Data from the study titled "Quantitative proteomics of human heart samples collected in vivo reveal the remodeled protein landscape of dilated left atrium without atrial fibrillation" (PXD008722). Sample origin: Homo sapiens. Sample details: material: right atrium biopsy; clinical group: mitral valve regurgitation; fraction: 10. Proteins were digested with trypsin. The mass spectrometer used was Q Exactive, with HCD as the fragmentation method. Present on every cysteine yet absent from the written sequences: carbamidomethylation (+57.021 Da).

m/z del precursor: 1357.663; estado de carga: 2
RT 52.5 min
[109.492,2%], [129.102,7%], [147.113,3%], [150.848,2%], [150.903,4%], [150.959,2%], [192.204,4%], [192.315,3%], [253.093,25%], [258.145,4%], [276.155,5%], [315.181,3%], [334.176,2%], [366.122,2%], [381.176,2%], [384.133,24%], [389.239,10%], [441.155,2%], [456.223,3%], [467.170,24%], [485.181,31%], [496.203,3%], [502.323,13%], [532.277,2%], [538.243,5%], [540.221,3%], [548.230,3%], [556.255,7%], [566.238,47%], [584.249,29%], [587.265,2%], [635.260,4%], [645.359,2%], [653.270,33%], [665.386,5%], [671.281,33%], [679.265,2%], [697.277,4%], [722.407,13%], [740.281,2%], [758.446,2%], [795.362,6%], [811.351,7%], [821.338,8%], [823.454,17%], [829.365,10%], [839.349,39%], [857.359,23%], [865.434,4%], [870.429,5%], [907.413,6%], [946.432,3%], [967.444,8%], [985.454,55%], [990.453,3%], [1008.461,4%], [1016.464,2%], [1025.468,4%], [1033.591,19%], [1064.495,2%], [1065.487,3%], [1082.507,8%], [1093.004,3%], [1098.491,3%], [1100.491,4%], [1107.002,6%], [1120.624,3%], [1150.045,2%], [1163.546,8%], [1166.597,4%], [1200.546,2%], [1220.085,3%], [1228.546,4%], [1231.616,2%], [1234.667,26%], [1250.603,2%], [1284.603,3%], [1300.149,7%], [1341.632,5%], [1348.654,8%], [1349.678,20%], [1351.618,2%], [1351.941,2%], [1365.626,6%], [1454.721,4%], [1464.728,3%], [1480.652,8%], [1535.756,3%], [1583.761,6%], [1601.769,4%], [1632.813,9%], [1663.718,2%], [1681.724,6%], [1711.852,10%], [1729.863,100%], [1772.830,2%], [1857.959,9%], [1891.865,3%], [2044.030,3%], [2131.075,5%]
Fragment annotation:
- y17, 1729.86
- b8, 985.45
- b5-H2O, 566.24
- b7-H2O, 839.35
- b6-H2O, 653.27
- b6, 671.28
- b4, 485.18
- b5, 584.25
- y12, 1234.67
- b2, 253.09
- b4-H2O, 467.17
- b3, 384.13
- b7, 857.36
- y9, 1033.59
- y7, 823.45
- y4, 502.32
- y6, 722.41
- y17-H2O, 1711.85
- a7, 829.37
- y3, 389.24
- y18, 1857.96
- y16, 1632.81
- b13, 1480.65
- parent-H2O++, 1348.65
- b9, 1082.51
- b22++, 1163.55
- b8-H2O, 967.44
- y24++, 1300.15
- a5, 556.26
- y1-H2O, 129.10
- b12, 1365.63
- b21++, 1107.00
- b16, 1681.72
- y20, 2131.08
- y5, 665.39
- y2, 276.16
- y2-H2O, 258.15
- b20++, 1025.47
- y17++, 865.43
- y10, 1120.62
- b23++, 1220.09
- y15, 1535.76
- b18++, 946.43
- b9-NH3, 1065.49
- b24++, 1284.60
- b18, 1891.87
- b21-NH3++, 1098.49
- y1, 147.11
- y14, 1464.73
- WK internal, 315.18
- y19, 2044.03
- PPADD internal, 496.20
- b3-H2O, 366.12
- b16-H2O, 1663.72
- b20-H2O++, 1016.46
- y23++, 1231.62
- b9-H2O, 1064.50
- PPAD internal, 381.18
- PITGYL internal, 645.36
- GYL internal, 334.18
- b11, 1250.60
- PITGY internal, 532.28
Candidate: DHMTVSWKPPADDGGSPITGYLLEK [99%]
Modifications: none
Molecular formula: C121H184N30O39S
Calculated mass: 2713.3058 Da
Intensity explained: 83%
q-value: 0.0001
Species: Homo sapiens
Neutral mass: 2713.311 Da
Order not shown by the fragments: P17-I18